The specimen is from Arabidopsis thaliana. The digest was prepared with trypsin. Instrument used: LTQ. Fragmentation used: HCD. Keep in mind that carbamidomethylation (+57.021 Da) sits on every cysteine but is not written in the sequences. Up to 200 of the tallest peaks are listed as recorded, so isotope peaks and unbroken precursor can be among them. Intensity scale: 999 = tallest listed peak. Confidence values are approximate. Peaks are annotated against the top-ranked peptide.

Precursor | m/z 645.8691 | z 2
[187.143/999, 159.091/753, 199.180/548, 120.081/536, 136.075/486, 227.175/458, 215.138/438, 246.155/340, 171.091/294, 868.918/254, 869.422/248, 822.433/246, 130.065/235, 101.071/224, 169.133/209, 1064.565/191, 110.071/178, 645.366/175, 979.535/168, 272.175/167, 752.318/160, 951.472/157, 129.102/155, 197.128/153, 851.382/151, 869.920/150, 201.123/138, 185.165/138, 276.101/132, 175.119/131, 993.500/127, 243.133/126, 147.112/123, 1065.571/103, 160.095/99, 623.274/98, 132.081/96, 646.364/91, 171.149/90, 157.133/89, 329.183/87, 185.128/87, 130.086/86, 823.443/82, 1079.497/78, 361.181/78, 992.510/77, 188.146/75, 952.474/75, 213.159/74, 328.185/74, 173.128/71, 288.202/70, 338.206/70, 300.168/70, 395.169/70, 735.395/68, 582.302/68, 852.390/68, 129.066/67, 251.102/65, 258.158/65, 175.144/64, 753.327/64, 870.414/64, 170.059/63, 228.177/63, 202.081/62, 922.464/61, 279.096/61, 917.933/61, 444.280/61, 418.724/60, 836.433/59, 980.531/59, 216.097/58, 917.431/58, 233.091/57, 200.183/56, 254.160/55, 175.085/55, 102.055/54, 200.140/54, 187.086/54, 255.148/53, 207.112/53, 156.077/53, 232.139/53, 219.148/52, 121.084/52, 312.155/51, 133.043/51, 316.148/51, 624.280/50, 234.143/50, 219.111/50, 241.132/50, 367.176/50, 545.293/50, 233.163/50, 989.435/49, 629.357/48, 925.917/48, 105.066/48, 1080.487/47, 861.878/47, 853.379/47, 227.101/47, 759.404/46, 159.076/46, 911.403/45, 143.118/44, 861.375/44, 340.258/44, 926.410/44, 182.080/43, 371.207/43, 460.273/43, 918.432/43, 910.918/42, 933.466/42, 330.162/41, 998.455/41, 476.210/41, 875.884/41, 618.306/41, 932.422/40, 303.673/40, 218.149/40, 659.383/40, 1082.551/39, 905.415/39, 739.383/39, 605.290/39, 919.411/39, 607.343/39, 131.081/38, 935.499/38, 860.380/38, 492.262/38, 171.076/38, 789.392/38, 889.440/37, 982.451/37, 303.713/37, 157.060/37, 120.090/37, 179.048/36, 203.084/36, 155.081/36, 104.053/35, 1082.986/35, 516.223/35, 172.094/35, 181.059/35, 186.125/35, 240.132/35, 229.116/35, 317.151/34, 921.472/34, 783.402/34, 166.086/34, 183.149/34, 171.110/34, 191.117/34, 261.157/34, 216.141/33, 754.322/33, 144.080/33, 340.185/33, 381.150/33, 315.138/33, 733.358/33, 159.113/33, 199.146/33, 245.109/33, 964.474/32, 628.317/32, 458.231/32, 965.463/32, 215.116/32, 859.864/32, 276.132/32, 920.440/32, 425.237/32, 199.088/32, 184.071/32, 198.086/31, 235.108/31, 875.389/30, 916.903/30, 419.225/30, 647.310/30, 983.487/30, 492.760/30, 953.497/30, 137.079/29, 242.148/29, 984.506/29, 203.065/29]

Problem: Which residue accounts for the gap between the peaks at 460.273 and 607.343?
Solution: The gap is 147.070, which matches phenylalanine (F), residue mass 147.068.

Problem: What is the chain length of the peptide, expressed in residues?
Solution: 12 residues in total.

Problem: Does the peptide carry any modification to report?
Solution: No, none to report.

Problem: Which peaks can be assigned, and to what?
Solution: 147.112 [y1], 218.149 [y2], 460.273 [y4], 607.343 [y5], 735.395 [y7], 822.433 [y8], 951.472 [y9], 1064.565 [y10], 227.175 [b2], 340.258 [b3], 129.102 [y1-H2O], 130.086 [y1-NH3], 200.140 [y2-H2O], 201.123 [y2-NH3], 329.183 [y3-H2O], 330.162 [y3-NH3], 933.466 [y9-H2O], 199.180 [a2], 198.086 [internal SGA-H2O], 216.097 [internal SGA], 276.132 [internal GAF], 102.055 [Imm-E], 120.081 [Imm-F], 121.084 [Imm-F iso1], 200.183 [a2 iso1], 228.177 [b2 iso1], 823.443 [y8 iso1], 952.474 [y9 iso1], 1065.571 [y10 iso1]

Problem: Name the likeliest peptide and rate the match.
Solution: LLLESGAFIEAK (99%)
Further peaks fit a co-eluting peptide: VPPRPPGYAFVEFDDAR (3+, m/z 644.99): 175.119 [y1], 197.128 [b2], 246.155 [y2], 361.181 [y3], 476.210 [y4], 623.274 [y5], 752.318 [y6], 851.382 [y7], 998.455 [y8]